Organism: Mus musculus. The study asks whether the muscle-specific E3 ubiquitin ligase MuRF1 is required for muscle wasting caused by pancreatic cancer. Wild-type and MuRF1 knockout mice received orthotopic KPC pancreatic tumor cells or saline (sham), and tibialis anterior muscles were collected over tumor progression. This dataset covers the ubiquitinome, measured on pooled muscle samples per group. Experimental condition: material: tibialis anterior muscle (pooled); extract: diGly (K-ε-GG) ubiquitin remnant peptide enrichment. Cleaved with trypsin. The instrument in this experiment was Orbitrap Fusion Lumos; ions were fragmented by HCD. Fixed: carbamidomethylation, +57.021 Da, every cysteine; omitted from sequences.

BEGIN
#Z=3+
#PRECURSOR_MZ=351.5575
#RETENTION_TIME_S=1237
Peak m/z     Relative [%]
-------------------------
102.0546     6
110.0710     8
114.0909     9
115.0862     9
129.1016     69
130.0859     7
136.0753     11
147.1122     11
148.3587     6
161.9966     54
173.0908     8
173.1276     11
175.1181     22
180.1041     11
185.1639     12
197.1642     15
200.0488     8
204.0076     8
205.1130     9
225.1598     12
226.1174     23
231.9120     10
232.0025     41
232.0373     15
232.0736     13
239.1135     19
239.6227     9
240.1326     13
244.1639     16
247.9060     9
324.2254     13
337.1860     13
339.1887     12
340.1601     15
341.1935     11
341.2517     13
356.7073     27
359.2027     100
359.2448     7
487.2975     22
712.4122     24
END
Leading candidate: KIVPQKPSR
How sure: confident, 99%
Alternative assignments: none
Elemental formula: C47H85N15O12; Calculated monoisotopic mass: 1051.6502 Da; Bonds covered: 4 of 8; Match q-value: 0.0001; Neutral mass: 1051.651 Da; Residues the ladder does not order: K1-V3, P4-Q5, P7-S8
Fragment assignments:
175.1181: y1
180.1041: y3^2
225.1598: b2-NH3
324.2254: b3-NH3
341.1935: y3-H2O
341.2517: b3
356.7073: y6^2
359.2027: y3
487.2975: y4
712.4122: y6